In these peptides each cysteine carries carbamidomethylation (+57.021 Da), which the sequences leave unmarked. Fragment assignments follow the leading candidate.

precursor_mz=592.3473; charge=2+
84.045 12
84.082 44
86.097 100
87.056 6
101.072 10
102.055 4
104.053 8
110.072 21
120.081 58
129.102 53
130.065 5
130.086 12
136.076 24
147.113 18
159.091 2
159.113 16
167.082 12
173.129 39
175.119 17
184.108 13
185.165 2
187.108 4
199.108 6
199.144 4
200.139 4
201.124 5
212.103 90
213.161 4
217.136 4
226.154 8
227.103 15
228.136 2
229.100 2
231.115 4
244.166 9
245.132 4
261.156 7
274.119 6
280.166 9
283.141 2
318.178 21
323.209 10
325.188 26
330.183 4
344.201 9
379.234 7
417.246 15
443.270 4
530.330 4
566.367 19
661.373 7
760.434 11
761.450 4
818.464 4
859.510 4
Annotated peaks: 147.113 y1 +K, 261.156 y2 +N, 318.178 y3 +G, 417.246 y4 +V, 530.330 y5 +L, 661.373 y6 +M, 760.434 y7 +V, 859.510 y8 +V, 212.103 b2 +PN, 325.188 b3 +I, 129.102 y1-H2O, 130.086 y1-NH3, 184.108 a2, 185.165 int. IV-CO, 199.144 int. VV, 200.139 int. NI-CO, 213.161 int. IV, 217.136 int. ML-CO, 228.136 int. NI, 231.115 int. VM, 245.132 int. ML, 330.183 int. VVM, 344.201 int. VML, 443.270 int. IVVM, 84.082 Imm-K-NH3, 86.097 Imm-L/I, 87.056 Imm-N, 104.053 Imm-M
Interpretation: PNIVVMLVGNK (prob. 99%)
Mods: none; Calculated mass: 1182.6795 Da; Precursor error: +0.5 ppm; Matched intensity: 60%; Bond coverage: 9 of 10; Neutral mass: 1182.680 Da; Specificity: one end was not made by the enzyme

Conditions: The biological material was derived from Arabidopsis thaliana. The sample: strain: Col-0; material: roots; treatment: naphthyl acetic acid; dose: 5 µM; time: 3 days after treatment (17 days growth); medium: 0.3x Murashige and Skoog, 1% sucrose, liquid; extract: anti-GFP co-immunoprecipitation of crosslinked microsomes. Proteolysis: trypsin. Instrument = Q Exactive.